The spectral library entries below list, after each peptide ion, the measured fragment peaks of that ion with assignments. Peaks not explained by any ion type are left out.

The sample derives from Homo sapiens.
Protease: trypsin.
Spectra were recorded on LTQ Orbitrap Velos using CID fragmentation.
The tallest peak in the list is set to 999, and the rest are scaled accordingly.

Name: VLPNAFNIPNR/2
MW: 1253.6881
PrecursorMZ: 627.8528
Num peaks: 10
386.2149 62 y3
499.3013 16 y4
513.2627 22 y9-NH3++
521.7753 999 y9++
578.3170 13 y10++
760.4092 32 y6
831.4457 13 y7
852.4599 18 b8-NH3
869.4856 42 b8
1042.5416 61 y9
Estimated confidence: very high, 99%

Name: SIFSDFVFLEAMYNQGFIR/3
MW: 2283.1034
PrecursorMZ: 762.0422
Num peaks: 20
288.2044 62 y2
435.2788 150 y3
492.2926 268 y4
620.3516 155 y5
671.3384 131 y11++
734.3919 354 y6
744.8661 209 y12++
778.3827 99 b7-H2O
796.3884 113 b7
880.4433 121 y7-NH3
897.4553 613 y7
925.4314 221 b8-H2O
943.4600 78 b8
1028.4932 216 y8
1033.4877 78 y17-H2O++
1033.9871 290 y17-NH3++
1042.4980 999 y17++
1099.5474 126 y9
1256.6058 182 b11
1387.6737 116 b12
Estimated confidence: very high, 99%

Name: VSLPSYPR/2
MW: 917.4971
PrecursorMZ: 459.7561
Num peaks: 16
159.1127 12 a2
175.1187 16 y1
187.1077 25 b2
272.1717 28 y2
282.1810 290 b3-H2O
300.1921 17 b3
310.1635 230 y5++
357.6988 17 y6-H2O++
366.7054 428 y6++
435.2371 18 y3
450.7487 117 precursor-H2O++
522.2661 38 y4
619.3196 999 y5
647.3367 14 b6
732.4034 96 y6
819.4348 38 y7
Estimated confidence: very high, 99%

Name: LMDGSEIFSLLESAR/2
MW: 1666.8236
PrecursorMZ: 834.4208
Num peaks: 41
333.1876 87 y3
360.1614 19 b3
444.2201 15 y4-H2O
462.2304 195 y4
486.2018 17 b5-H2O
504.2126 17 b5
575.3148 340 y5
633.2527 82 b6
688.3985 167 y6
703.3485 24 y13-H2O++
712.3519 15 y13++
718.3456 44 a7
728.3256 89 b7-H2O
746.3376 144 b7
757.4134 15 y7-H2O
768.8723 15 y14-H2O++
775.4298 539 y7
777.8711 32 y14++
778.3789 37 y14++ iso1
825.4118 67 precursor-H2O++
865.4083 16 a8
875.3956 54 b8-H2O
893.4052 87 b8
904.4846 30 y8-H2O
922.4982 999 y8
980.4386 37 b9
1017.5673 15 y9-H2O
1035.5824 353 y9
1075.5157 68 b10-H2O
1093.5208 66 b10
1164.6266 152 y10
1188.5953 42 b11-H2O
1206.6077 75 b11
1251.6547 38 y11
1308.6752 87 y12
1317.6404 25 b12-H2O
1335.6520 62 b12
1404.6786 11 b13-H2O
1423.7006 171 y13
1475.7114 14 b14-H2O
1493.7046 12 b14
Estimated confidence: very high, 99%